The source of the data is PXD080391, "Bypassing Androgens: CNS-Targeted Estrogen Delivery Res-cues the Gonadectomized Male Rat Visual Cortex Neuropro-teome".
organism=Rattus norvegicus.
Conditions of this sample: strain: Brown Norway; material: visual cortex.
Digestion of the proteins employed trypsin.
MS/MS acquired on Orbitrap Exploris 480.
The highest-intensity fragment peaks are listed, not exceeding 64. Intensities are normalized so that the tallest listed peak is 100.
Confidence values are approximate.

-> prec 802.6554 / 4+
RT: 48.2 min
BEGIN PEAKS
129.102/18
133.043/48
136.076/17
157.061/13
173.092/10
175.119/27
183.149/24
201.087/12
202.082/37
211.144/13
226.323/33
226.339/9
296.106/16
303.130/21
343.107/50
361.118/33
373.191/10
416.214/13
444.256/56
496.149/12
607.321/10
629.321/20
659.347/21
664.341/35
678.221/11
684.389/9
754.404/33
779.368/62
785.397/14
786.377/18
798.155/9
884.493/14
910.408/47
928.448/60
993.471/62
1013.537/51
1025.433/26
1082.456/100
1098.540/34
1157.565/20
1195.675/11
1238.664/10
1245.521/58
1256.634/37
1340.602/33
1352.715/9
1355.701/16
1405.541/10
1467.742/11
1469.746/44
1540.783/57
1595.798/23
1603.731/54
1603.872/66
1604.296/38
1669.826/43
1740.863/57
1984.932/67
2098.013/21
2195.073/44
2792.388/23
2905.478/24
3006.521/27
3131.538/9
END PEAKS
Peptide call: SNTLSRPKEPLEDAEANVVGSEAEQPQRR
Probability: 99%
Could also be: n/a
Mods: none; Chemical formula: C132H219N43O50; Mass error: +0.3 ppm; Matched intensity: 39%; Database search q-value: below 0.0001; Taxon: Rattus norvegicus; Observed mass: 3206.592 Da; Order not shown by the fragments: S1-N2, S5-R6, P7-K8, G20-E24, Q25-R28
Peak assignments:
BEGIN PEAKS
129.102/18 "unknown"
133.043/48 "unknown"
136.076/17 "unknown"
157.061/13 "unknown"
173.092/10 "unknown"
175.119/27 "y1"
183.149/24 "unknown"
201.087/12 "unknown"
202.082/37 "b2"
211.144/13 "unknown"
226.323/33 "unknown"
226.339/9 "unknown"
296.106/16 "unknown"
303.130/21 "b3"
343.107/50 "unknown"
361.118/33 "unknown"
373.191/10 "unknown"
416.214/13 "b4"
444.256/56 "unknown"
496.149/12 "unknown"
607.321/10 "unknown"
629.321/20 "unknown"
659.347/21 "b6"
664.341/35 "unknown"
678.221/11 "unknown"
684.389/9 "y5"
754.404/33 "unknown"
779.368/62 "unknown"
785.397/14 "unknown"
786.377/18 "unknown"
798.155/9 "prec-18(4+)"
884.493/14 "b8"
910.408/47 "unknown"
928.448/60 "y17(2+)"
993.471/62 "unknown"
1013.537/51 "b9"
1025.433/26 "unknown"
1082.456/100 "unknown"
1098.540/34 "unknown"
1157.565/20 "y10"
1195.675/11 "unknown"
1238.664/10 "unknown"
1245.521/58 "unknown"
1256.634/37 "y11"
1340.602/33 "unknown"
1352.715/9 "b12"
1355.701/16 "y12"
1405.541/10 "unknown"
1467.742/11 "b13"
1469.746/44 "y13"
1540.783/57 "y14"
1595.798/23 "unknown"
1603.731/54 "unknown"
1603.872/66 "unknown"
1604.296/38 "prec(2+)"
1669.826/43 "y15"
1740.863/57 "y16"
1984.932/67 "y18"
2098.013/21 "y19"
2195.073/44 "unknown"
2792.388/23 "y25"
2905.478/24 "y26"
3006.521/27 "y27"
3131.538/9 "unknown"
END PEAKS
Likely interfering peptide: EAC(cam)YGDM(ox)DGYPGVR, 2+, precursor 803.32. Ions: b2 201.087, b3 361.118, y8 910.408, y9 1025.433, y10 1082.456, y11 1245.521